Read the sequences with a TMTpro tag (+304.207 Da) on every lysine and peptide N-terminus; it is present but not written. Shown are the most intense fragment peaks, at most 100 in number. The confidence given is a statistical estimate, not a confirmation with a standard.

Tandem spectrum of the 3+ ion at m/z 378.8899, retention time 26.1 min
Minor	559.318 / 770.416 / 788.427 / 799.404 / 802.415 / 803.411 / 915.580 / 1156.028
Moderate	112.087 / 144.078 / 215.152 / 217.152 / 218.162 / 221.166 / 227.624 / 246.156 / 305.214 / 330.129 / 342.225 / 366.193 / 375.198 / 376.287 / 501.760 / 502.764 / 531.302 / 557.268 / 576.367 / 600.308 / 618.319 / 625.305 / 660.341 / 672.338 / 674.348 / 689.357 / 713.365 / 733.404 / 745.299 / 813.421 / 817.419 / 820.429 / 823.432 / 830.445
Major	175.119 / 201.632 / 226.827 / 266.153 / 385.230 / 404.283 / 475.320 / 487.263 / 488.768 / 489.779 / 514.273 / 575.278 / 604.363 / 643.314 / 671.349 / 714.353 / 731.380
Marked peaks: 112.087 is immonium R-NH3; 175.119 is y(1); 201.632 is y(3)(2+); 266.153 is y(4)(2+); 305.214 is tag ion; 330.129 is internal AEE; 366.193 is y(6)(2+); 376.287 is a(1); 385.230 is y(3)-NH3; 404.283 is b(1); 475.320 is b(2); 514.273 is y(4)-NH3; 531.302 is y(4); 576.367 is a(3); 604.363 is b(3); 643.314 is y(5)-NH3; 660.341 is y(5); 713.365 is y(6)-H2O; 714.353 is y(6)-NH3; 731.380 is y(6); 733.404 is b(4)
Possible identities:
1. VAEEARR (very strong, 99%)
Explained intensity: 56%
Backbone bonds with an ion: 5 of 6
Observed mass: 1133.648 Da

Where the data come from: The digesting enzyme was trypsin. The mass spectrometer used for acquisition was Orbitrap Fusion Lumos.